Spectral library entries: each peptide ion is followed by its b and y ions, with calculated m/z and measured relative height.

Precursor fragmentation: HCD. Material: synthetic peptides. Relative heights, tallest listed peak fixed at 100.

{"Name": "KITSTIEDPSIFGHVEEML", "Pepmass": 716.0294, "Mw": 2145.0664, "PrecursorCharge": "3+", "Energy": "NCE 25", "masses": [132.102, 242.186, 263.142, 343.234, 444.737, 493.264, 593.322, 629.810, 644.398, 763.896, 773.440, 813.430, 814.376, 877.952, 888.467, 942.473, 961.445, 1007.993, 1072.552, 1074.529, 1185.636], "heights": [53, 3, 16, 2, 2, 3, 6, 5, 3, 4, 4, 4, 5, 19, 15, 100, 9, 67, 6, 4, 3], "assignment": ["y(1)", "b(2)", "y(2)", "b(3)", "b(8)^2+", "b(9)^2+", "b(11)^2+", "y(11)^2+", "b(6)", "b(14)^2+", "b(7)", "b(15)^2+", "y(7)", "b(16)^2+", "b(8)", "b(17)^2+", "y(8)", "b(18)^2+", "b(10)", "y(9)", "b(11)"]}

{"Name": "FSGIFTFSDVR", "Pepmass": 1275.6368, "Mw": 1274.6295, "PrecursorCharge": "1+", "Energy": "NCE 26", "masses": [175.119, 274.187, 389.214, 405.213, 476.246, 552.282, 623.315, 653.329, 724.362, 800.398, 871.431, 1002.457, 1101.525], "heights": [12, 100, 2, 1, 1, 1, 2, 1, 1, 2, 1, 2, 2], "assignment": ["y(1)", "y(2)", "y(3)", "b(4)", "y(4)", "b(5)", "y(5)", "b(6)", "y(6)", "b(7)", "y(7)", "b(9)", "b(10)"]}

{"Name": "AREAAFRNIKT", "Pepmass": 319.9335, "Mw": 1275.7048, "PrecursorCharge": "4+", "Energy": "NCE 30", "masses": [120.066, 179.098, 228.146, 248.160, 316.198, 357.188, 389.732, 401.720, 425.251, 428.225, 458.741, 499.262, 603.341, 631.389], "heights": [42, 7, 67, 19, 6, 100, 16, 4, 14, 56, 10, 6, 13, 4], "assignment": ["y(1)", "b(3)^2+", "b(2)", "y(2)", "y(5)^2+", "b(3)", "y(6)^2+", "b(7)^2+", "y(7)^2+", "b(4)", "b(8)^2+", "b(5)", "y(10)^2+", "y(5)"]}

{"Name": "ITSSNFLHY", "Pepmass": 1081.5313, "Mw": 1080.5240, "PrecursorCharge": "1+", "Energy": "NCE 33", "masses": [182.081, 215.139, 319.140, 432.224, 503.246, 579.293, 650.314, 693.336, 763.398, 780.367, 867.400, 900.457, 968.447], "heights": [1, 2, 100, 22, 6, 9, 26, 5, 8, 5, 10, 25, 5], "assignment": ["y(1)", "b(2)", "y(2)", "y(3)", "b(5)", "y(4)", "b(6)", "y(5)", "b(7)", "y(6)", "y(7)", "b(8)", "y(8)"]}

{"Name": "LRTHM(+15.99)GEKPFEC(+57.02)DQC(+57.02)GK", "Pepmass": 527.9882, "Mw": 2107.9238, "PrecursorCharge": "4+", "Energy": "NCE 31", "masses": [147.113, 186.124, 204.134, 254.653, 328.171, 364.165, 384.144, 405.210, 421.203, 448.224, 492.223, 501.567, 508.299, 534.551, 539.910, 607.250, 671.832, 727.806, 767.281, 801.323, 896.324, 1140.445], "heights": [34, 11, 36, 51, 47, 33, 12, 15, 12, 25, 50, 24, 100, 20, 69, 66, 23, 67, 81, 27, 25, 16], "assignment": ["y(1)", "b(3)^2+", "y(2)", "b(4)^2+", "b(5)^2+", "y(3)", "y(6)^2+", "b(10)^3+", "b(7)^2+", "b(11)^3+", "y(4)", "b(12)^3+", "b(4)", "y(13)^3+", "b(13)^3+", "y(5)", "b(11)^2+", "y(12)^2+", "y(6)", "y(13)^2+", "y(7)", "y(9)"]}

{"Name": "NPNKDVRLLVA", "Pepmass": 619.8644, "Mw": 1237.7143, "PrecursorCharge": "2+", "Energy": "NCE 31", "masses": [189.123, 212.103, 326.146, 469.264, 514.317, 525.806, 562.843, 569.268, 571.393, 575.341, 670.461, 785.488, 913.583, 1027.626], "heights": [26, 31, 12, 11, 32, 33, 100, 13, 16, 28, 71, 67, 61, 39], "assignment": ["y(2)", "b(2)", "b(3)", "b(8)^2+", "y(9)^2+", "b(9)^2+", "y(10)^2+", "b(5)", "y(5)", "b(10)^2+", "y(6)", "y(7)", "y(8)", "y(9)"]}

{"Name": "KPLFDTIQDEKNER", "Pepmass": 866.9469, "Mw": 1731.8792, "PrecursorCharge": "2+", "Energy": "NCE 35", "masses": [175.119, 226.155, 304.162, 339.239, 546.299, 675.342, 697.831, 754.373, 790.369, 802.899, 918.428, 1132.559, 1247.586, 1394.655], "heights": [100, 20, 22, 21, 43, 43, 24, 13, 24, 38, 26, 34, 32, 36], "assignment": ["y(1)", "b(2)", "y(2)", "b(3)", "y(4)", "y(5)", "y(11)^2+", "y(12)^2+", "y(6)", "y(13)^2+", "y(7)", "y(9)", "y(10)", "y(11)"]}

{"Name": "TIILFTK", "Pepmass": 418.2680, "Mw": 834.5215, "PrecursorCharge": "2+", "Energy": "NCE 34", "masses": [147.113, 215.139, 248.160, 328.223, 395.229, 508.313, 621.397, 734.481], "heights": [40, 49, 100, 6, 93, 50, 73, 4], "assignment": ["y(1)", "b(2)", "y(2)", "b(3)", "y(3)", "y(4)", "y(5)", "y(6)"]}